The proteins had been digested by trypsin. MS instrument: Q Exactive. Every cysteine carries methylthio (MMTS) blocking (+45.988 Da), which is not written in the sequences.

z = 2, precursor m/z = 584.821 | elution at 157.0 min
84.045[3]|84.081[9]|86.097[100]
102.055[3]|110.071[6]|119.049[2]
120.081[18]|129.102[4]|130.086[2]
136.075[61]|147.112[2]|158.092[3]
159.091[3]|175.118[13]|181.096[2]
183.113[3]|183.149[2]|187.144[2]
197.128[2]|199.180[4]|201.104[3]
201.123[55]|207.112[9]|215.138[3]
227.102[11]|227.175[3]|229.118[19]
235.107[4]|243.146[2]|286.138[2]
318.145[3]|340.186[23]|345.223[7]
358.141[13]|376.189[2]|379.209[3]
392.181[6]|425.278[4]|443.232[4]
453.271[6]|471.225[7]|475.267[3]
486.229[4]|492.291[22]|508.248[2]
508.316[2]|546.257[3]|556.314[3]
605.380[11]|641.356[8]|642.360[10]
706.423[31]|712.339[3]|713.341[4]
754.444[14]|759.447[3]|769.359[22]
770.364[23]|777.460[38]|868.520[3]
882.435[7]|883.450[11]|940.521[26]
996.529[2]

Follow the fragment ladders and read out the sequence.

Since the precursor at m/z 584.821 has charge 2+, its neutral mass is 1167.627 Da.

The y series goes from the C-terminus, and its starting value is water plus a proton (19.018):
y1 175.118: +156.100 = R
y3 345.223: +170.105 = a gap (could be A + V, or G + L/I, in either order)
y4 492.291: +147.068 = F
y5 605.380: +113.089 = L/I
y6 706.423: +101.043 = T
y7 777.460: +71.037 = A
y8 940.521: +163.061 = Y
The gap from the last y ion to the whole peptide (MH+) is 228.11, which corresponds to a gap (could be D + L/I, or E + V, in either order)

From the N-terminus, the b series, with one proton (1.007) as its origin:
b2 229.118: +228.111 = a gap (could be D + L/I, or E + V, or M + P, in either order)
b3 392.181: +163.063 = Y

These singly charged ions give only part of the sequence: [228.111]YATLF[170.105]R. Any L could be I.

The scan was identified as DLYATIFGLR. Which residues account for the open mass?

228.111: DL, 228.111 by calculation
170.105: GL, 170.106 by calculation
Peptide mass: 1167.629 Da (calculated).

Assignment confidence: very high
Peak labels: 86.10 (L/I immonium); 120.08 (F immonium); 136.08 (Y immonium); 158.09 (y1-NH3); 175.12 (y1); 187.14 (int. TI-CO); 197.13 (int. TI-H2O); 201.12 (a2); 207.11 (int. YA-CO); 215.14 (int. TI); 229.12 (b2); 235.11 (int. YA); 345.22 (y3); 392.18 (b3); 475.27 (y4-NH3); 492.29 (y4); 546.26 (b5-H2O); 605.38 (y5); 706.42 (y6); 759.45 (y7-H2O); 777.46 (y7); 940.52 (y8)